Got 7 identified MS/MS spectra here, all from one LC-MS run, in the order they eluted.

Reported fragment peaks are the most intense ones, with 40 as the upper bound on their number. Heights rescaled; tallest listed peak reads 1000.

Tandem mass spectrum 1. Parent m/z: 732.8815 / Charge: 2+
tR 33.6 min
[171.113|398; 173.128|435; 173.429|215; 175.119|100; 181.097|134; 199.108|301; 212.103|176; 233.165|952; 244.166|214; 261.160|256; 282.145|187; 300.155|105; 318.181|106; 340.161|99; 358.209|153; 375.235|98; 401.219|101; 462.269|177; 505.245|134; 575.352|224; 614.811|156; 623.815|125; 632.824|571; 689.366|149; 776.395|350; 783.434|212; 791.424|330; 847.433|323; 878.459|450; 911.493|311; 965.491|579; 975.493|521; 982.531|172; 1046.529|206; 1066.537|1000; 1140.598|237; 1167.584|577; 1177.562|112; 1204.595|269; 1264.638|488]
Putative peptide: SLPTTSSSELSSIR
Match confidence: almost certain
Assigned peaks:
y1 175.119
y3 375.235
y4 462.269
y5 575.352
y7 791.424
y8 878.459
y9 965.491
y10 1066.537
y11 1167.584
y12 1264.638
y12++ 632.824
y13++ 689.366
b12 1177.562
y3-NH3 358.209
y12-H2O++ 623.815
a2 173.128
internal PT-CO 171.113
internal PT-H2O 181.097
internal PT 199.108
internal PTT-H2O 282.145
internal PTT 300.155

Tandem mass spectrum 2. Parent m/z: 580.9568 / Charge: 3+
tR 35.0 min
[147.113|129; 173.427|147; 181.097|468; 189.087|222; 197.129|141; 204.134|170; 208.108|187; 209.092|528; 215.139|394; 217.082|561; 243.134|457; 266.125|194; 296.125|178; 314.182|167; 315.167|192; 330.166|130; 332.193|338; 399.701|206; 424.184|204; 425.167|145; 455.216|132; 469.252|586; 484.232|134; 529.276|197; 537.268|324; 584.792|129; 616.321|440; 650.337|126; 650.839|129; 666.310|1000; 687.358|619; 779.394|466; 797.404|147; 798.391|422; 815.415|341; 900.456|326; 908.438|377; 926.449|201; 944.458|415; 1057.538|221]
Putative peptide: QPSELELEQAFHQGK
Match confidence: almost certain
Assigned peaks:
y1 147.113
y2 204.134
y3 332.193
y4 469.252
y5 616.321
y6 687.358
y7 815.415
y8 944.458
y9 1057.538
y9++ 529.276
y11++ 650.337
b7 797.404
b8 926.449
y3-H2O 314.182
y3-NH3 315.167
y7-NH3 798.391
y7-NH3++ 399.701
y10-H2O++ 584.792
b2-H2O 208.108
b2-NH3 209.092
b3-NH3 296.125
b4-H2O 424.184
b4-NH3 425.167
b5-H2O 537.268
b6-H2O 666.310
b7-H2O 779.394
b8-H2O 908.438
internal SE-CO 189.087
internal EL-CO 215.139
internal SE 217.082
internal EL 243.134
internal HQ 266.125
internal SEL 330.166
internal QAFH 484.232
y11++ iso1 650.839

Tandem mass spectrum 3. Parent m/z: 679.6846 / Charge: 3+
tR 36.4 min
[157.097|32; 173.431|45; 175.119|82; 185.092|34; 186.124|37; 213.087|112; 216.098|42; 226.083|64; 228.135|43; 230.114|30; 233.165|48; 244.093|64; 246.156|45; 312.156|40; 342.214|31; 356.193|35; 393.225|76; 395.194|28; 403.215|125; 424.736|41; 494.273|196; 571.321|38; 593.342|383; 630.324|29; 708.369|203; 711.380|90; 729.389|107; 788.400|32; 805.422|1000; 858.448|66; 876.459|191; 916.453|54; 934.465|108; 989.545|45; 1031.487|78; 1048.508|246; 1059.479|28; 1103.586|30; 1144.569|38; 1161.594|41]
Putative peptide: VGGKTQGTFLNEPDVTFAR
Match confidence: almost certain
Assigned peaks:
y1 175.119
y2 246.156
y3 393.225
y4 494.273
y5 593.342
y6 708.369
y7 805.422
y7++ 403.215
y8 934.465
y9 1048.508
y10 1161.594
b2 157.097
b4 342.214
b6 571.321
b8 729.389
b9 876.459
b10 989.545
b11 1103.586
y7-NH3 788.400
y8-H2O 916.453
y9-NH3 1031.487
y10-NH3 1144.569
b8-H2O 711.380
b8-H2O++ 356.193
b9-H2O 858.448
a3 186.124
internal PD-CO 185.092
internal PD 213.087
internal NE-CO 216.098
internal NE-H2O 226.083
internal LN 228.135
internal TQ 230.114
internal NE 244.093
internal PDV 312.156

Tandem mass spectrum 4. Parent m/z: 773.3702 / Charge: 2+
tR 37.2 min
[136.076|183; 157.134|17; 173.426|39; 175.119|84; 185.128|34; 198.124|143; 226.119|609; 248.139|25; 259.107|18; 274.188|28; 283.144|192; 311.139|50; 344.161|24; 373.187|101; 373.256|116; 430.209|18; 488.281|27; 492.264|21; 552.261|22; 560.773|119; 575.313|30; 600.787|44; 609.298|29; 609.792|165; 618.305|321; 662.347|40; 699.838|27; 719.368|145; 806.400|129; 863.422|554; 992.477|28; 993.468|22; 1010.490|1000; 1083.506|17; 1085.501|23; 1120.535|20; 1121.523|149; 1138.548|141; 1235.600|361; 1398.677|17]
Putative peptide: FYPQFGSGSSDVVR
Match confidence: almost certain
Assigned peaks:
y1 175.119
y2 274.188
y3 373.256
y4 488.281
y5 575.313
y6 662.347
y7 719.368
y8 806.400
y9 863.422
y10 1010.490
y11 1138.548
y12 1235.600
y12++ 618.305
y13 1398.677
y13++ 699.838
b2 311.139
y10-H2O 992.477
y10-NH3 993.468
y11-H2O 1120.535
y11-NH3 1121.523
y11-H2O++ 560.773
y12-H2O++ 609.298
y12-NH3++ 609.792
a2 283.144
internal PQ-CO 198.124
internal PQ 226.119
internal PQF 373.187
internal PQFG 430.209
immonium Y 136.076

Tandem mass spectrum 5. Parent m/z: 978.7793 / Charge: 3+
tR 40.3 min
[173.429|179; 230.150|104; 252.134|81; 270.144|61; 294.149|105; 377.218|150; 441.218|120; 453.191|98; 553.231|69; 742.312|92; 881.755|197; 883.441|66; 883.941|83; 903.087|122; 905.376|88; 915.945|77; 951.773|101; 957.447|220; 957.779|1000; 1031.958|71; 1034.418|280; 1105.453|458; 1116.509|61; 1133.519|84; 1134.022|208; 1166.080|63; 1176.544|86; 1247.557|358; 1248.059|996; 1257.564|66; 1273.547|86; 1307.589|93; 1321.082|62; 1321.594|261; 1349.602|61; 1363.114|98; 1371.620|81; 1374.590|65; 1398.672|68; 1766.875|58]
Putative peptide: [+42.0106]-ADERNNYEAPATVESTDRGLFDFM[+15.9949]K
Match confidence: highly likely
Assigned peaks:
y2 294.149
y3 441.218
b6 742.312
b7 905.376
b7++ 453.191
b8 1034.418
b9 1105.453
b9++ 553.231
b11 1273.547
b12 1374.590
b20++ 1116.509
b22++ 1247.557
b23++ 1321.082
y2-CH4SO 230.150
y3-CH4SO 377.218
prec-CH4SO+++ 957.447
internal PAT-H2O 252.134
internal PAT 270.144
b22++ iso1 1248.059

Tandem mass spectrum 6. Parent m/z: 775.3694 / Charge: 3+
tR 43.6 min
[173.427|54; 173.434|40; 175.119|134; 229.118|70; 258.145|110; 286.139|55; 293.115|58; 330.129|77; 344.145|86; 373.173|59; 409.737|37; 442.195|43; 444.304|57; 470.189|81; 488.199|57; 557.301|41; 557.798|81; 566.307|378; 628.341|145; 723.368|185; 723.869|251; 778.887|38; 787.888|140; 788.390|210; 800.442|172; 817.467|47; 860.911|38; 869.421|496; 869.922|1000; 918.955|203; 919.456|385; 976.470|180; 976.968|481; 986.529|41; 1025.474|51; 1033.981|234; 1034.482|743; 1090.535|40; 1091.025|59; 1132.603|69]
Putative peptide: SGLDDVYEAQDQWPFELRR
Match confidence: almost certain
Assigned peaks:
y1 175.119
y3 444.304
y6 817.467
y8++ 566.307
y11++ 723.368
y12++ 787.888
y13++ 869.421
y14++ 918.955
y15++ 976.470
y16++ 1033.981
b3 258.145
b4 373.173
b5 488.199
y6-NH3 800.442
y7-NH3 986.529
y8-H2O++ 557.301
y8-NH3++ 557.798
y12-H2O++ 778.887
y13-NH3++ 860.911
y16-NH3++ 1025.474
b5-H2O 470.189
internal LD 229.118
internal GLD 286.139
internal YE 293.115
internal DDV 330.129
internal LDD 344.145
y11++ iso1 723.869
y12++ iso1 788.390
y13++ iso1 869.922
y14++ iso1 919.456

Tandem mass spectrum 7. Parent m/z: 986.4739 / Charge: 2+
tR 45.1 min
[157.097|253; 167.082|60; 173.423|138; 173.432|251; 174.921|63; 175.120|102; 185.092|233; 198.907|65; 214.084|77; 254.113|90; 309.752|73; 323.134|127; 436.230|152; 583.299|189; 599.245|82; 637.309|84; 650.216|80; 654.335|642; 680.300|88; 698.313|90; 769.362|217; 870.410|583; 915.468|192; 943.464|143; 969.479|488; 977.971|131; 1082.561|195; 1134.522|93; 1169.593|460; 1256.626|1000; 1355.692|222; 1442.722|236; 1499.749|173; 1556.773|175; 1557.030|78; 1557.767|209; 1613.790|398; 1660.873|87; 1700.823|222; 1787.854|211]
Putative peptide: SPSSGGGSVSSLVTDAFFNR
Match confidence: almost certain
Assigned peaks:
y1 175.120
y3 436.230
y4 583.299
y5 654.335
y6 769.362
y7 870.410
y8 969.479
y9 1082.561
y10 1169.593
y11 1256.626
y12 1355.692
y13 1442.722
y14 1499.749
y15 1556.773
y16 1613.790
y17 1700.823
y18 1787.854
b2 185.092
y5-NH3 637.309
b2-H2O 167.082
b3-H2O 254.113
b8-H2O 599.245
b9-H2O 698.313
a2 157.097
y15 iso1 1557.767

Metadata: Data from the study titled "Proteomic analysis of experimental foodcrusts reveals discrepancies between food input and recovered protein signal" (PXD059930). Salmon, beef fat and beetroot were mixed in 20% steps (21 mixtures), cooked repeatedly in ceramic vessels and the charred foodcrust was sampled after the 1st, 5th and 9th cooking and after 52 days of burial. Proteomics tested how well the recovered proteins reflect the food input. This deposit holds a few food reference runs and a foodcrust run. Foodcrust extracted in 6 M GuHCl, reduced/alkylated (TCEP/CAA), SP3 bead clean-up, trypsin digestion, C18 ZipTip desalting; nanoLC C18 on Orbitrap Fusion, positive mode DDA top12, HCD. The enzyme used for digestion was trypsin. For these measurements the instrument was Orbitrap Fusion and fragmentation was done by HCD.